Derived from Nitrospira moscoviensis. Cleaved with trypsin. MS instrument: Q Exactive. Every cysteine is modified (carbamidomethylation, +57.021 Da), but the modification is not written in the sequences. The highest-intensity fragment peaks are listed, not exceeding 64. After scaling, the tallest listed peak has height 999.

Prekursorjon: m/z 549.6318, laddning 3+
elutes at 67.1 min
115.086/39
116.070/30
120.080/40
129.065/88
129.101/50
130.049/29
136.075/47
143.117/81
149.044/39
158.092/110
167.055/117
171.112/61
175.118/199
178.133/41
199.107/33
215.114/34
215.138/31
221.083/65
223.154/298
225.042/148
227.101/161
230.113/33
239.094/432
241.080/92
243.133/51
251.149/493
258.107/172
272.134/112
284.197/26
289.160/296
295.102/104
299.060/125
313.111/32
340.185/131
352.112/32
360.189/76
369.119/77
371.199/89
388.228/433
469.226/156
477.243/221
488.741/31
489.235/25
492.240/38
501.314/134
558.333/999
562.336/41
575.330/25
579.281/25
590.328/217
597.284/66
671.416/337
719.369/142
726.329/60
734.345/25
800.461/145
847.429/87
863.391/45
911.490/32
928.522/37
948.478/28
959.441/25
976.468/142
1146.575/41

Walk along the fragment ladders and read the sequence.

From precursor m/z 549.6318 and charge 3+, the neutral mass comes to 1645.874 Da.

y ions in order from the C-terminus, measured from water plus a proton (19.018):
y1 175.118: +156.100 = R
y? 289.160: +114.042 = tentatively N, or G + G
y? 388.228: +99.068 = V
y? 501.314: +113.086 = L/I
y? 558.333: +57.019 = G
y? 671.416: +113.083 = L/I
y? 800.461: +129.045 = E
y? 928.522: +128.061 = Q
The gap from the last y ion to the whole peptide (MH+) is 718.36, which corresponds to a stretch that the mass alone does not identify

b ladder (N-terminus first), start = proton (1.007):
b2 251.149: +250.142 = maybe H + L/I; order not shown
b4 477.243: +226.094 = maybe E + P; order not shown
b5 590.328: +113.085 = L/I
b6 719.369: +129.041 = E
b7 847.429: +128.060 = Q
b8 976.468: +129.039 = E
b10 1146.575: +170.107 = maybe A + V, or G + L/I; order not shown

Result: [250.142 Da][226.094 Da]LEQELGLV[114.042 Da]R, incomplete where a mass is shown. Read L as L or I.

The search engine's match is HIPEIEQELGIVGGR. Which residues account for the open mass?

HI weighs 250.143, for the gap of 250.142.
PE weighs 226.095, for the gap of 226.094.
GG weighs 114.043, for the gap of 114.042.
Its calculated mass is 1645.879 Da, and the precursor gives 1645.874.

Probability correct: 99%
Annotation:
int LG-CO	143.12
y1-NH3+	158.09
int LG	171.11
y1+	175.12
int PE-CO	199.11
y2-NH3+	215.11
int EI-CO	215.14
a2+	223.15
int PE	227.10
int EQ-CO	230.11
int EI	243.13
b2+	251.15
int EQ	258.11
y3-NH3+	272.13
int LGI	284.20
y3+	289.16
int IPE	340.19
b6++	360.19
y4-NH3+	371.20
y4+	388.23
int PEIE	469.23
b4+	477.24
b8++	488.74
y5+	501.31
y6+	558.33
a5+	562.34
b5+	590.33
int PEIEQ	597.28
y7+	671.42
b6+	719.37
int PEIEQE	726.33
y8+	800.46
b7+	847.43
y9-NH3+	911.49
y9+	928.52
a8+	948.48
b8-NH3+	959.44
b8+	976.47
b10+	1146.58